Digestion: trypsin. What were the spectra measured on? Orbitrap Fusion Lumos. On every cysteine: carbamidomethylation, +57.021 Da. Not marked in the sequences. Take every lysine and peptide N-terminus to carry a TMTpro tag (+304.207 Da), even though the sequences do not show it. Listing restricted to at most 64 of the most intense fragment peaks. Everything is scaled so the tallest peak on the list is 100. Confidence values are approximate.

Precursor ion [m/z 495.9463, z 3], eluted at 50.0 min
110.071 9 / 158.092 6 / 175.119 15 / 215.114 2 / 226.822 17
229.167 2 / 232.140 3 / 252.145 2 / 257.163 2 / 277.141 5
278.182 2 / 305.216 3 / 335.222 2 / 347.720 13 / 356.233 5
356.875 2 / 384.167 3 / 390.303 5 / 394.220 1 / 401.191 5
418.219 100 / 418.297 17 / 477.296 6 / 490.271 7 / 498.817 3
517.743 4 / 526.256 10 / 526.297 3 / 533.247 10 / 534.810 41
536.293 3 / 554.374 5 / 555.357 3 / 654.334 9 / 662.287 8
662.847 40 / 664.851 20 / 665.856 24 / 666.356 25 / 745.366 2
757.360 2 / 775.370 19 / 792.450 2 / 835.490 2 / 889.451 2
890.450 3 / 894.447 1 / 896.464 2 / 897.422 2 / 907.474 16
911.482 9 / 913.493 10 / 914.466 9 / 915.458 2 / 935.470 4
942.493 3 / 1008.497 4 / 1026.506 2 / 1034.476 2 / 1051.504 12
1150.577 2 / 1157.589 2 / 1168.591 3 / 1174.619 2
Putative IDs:
1. IHRLEDWGR, confident, 99%
Calculated mass: 1484.8173 Da; Error: -0.1 ppm; Intensity explained: 55%; Cleavages seen: 8 of 8; Order not fixed by the main ion series: none
Interpreted peaks: 418.22 y3 | 534.81 b6^2 | 775.37 y6 | 418.30 b1 | 175.12 y1 | 347.72 b3-17^2 | 1051.50 y8-17 | 533.25 y4 | 526.26 y8-17^2 | 110.07 imm. H | 662.29 y5 | 490.27 precursor-17^3 | 158.09 y1-17 | 477.30 b5^2 | 356.23 b3^2 | 390.30 a1 | 401.19 y3-17 | 232.14 y2 | 555.36 b2 | 305.22 intact tag | 526.30 b6-17^2 | 536.29 internal-HRLE | 215.11 y2-17 | 278.18 b2^2 | 757.36 y6-18